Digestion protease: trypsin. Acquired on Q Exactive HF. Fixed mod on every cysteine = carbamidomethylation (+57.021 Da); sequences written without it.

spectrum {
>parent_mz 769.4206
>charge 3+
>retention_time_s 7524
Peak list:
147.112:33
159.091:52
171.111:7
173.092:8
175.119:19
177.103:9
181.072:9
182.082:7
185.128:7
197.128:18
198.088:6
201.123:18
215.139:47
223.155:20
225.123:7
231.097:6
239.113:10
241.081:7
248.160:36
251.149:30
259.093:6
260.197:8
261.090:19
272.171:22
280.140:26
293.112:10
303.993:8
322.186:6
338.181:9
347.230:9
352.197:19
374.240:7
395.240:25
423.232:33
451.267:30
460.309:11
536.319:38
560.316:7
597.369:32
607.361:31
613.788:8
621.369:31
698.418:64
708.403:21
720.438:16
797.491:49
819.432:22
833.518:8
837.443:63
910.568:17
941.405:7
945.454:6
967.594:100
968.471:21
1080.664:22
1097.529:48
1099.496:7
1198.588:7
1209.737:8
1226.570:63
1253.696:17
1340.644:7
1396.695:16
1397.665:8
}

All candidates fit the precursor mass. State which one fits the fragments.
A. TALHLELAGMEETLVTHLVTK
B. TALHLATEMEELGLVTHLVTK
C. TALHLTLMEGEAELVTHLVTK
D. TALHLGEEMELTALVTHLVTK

Selected: B, TALHLATEMEELGLVTHLVTK. Matched ions (b and y): 12 for A, 22 for B, 12 for C and 12 for D.

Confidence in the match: very high, 99%
Explained peaks:
y1 147.112
int LG 171.111
b2 173.092
int AL 185.128
int VT 201.123
int LH-CO 223.155
int TE 231.097
int TH 239.113
int EE-H2O 241.081
y2 248.160
int LH 251.149
int EE 259.093
int EM 261.090
int ALH 322.186
int VTH 338.181
y3 347.230
int THL 352.197
a4 395.240
b4 423.232
int LVTH 451.267
y4 460.309
b5 536.319
y5 597.369
b6 607.361
b11 2+ 613.788
y6 698.418
b7 708.403
y7 797.491
b8-H2O 819.432
b8 837.443
y8 910.568
y9 967.594
b9 968.471
y10 1080.664
b10 1097.529
y11 1209.737
b11 1226.570
b13 1396.695